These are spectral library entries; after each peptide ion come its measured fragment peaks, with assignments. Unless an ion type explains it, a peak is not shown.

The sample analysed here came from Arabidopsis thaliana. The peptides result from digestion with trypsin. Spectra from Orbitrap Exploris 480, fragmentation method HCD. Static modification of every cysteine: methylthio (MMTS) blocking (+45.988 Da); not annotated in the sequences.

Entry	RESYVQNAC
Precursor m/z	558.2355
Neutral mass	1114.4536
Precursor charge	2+
- 136.076 0.40 immonium Y
- 158.093 0.17 int NA-CO
- 168.015 0.22 y1
- 186.088 0.23 int NA
- 228.135 0.07 int VQ
- 239.053 0.13 y2
- 243.110 0.15 int QN
- 318.164 0.11 b5++
- 353.095 0.13 y3
- 373.186 0.08 b3
- 439.214 0.04 b7++
- 466.221 0.05 b8-NH3++
- 474.731 0.20 b8++
- 508.254 0.15 a4
- 536.248 0.93 b4
- 607.321 0.45 a5
- 635.317 1.00 b5
- 735.381 0.20 a6
- 746.353 0.07 b6-NH3
- 763.376 0.92 b6
- 849.428 0.17 a7
- 860.391 0.07 b7-NH3
- 877.421 0.50 b7
- 920.466 0.10 a8
- 948.456 0.07 b8
$$$$
Confidence in the match: 99%

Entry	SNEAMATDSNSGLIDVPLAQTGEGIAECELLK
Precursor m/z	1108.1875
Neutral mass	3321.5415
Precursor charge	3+
- 129.103 0.33 y1-H2O
- 130.087 0.22 y1-NH3
- 147.114 0.36 y1
- 202.083 0.31 b2
- 242.150 0.20 int GIA
- 258.148 0.17 int SGL
- 260.199 0.31 y2
- 282.183 0.50 int PLA
- 331.127 0.54 b3
- 373.284 0.26 y3
- 402.163 0.54 b4
- 410.242 0.45 int PLAQ
- 533.204 0.44 b5
- 651.327 0.27 y5
- 705.288 0.20 b7
- 780.371 0.47 y6
- 850.424 0.25 y16-H2O++
- 851.406 0.94 y7
- 859.433 0.76 y16++
- 859.933 0.88 y16++ iso1
- 1021.513 0.70 y9
- 1070.566 0.26 y20-H2O++
- 1207.564 0.85 y11
- 1278.533 0.28 b13
- 1308.620 0.86 y12
- 1419.659 0.25 y13-NH3
- 1507.713 0.27 y14
- 1508.722 0.41 y14 iso1
- 1699.831 0.28 y16-H2O
- 1717.849 1.00 y16
$$$$
Confidence in the match: 99%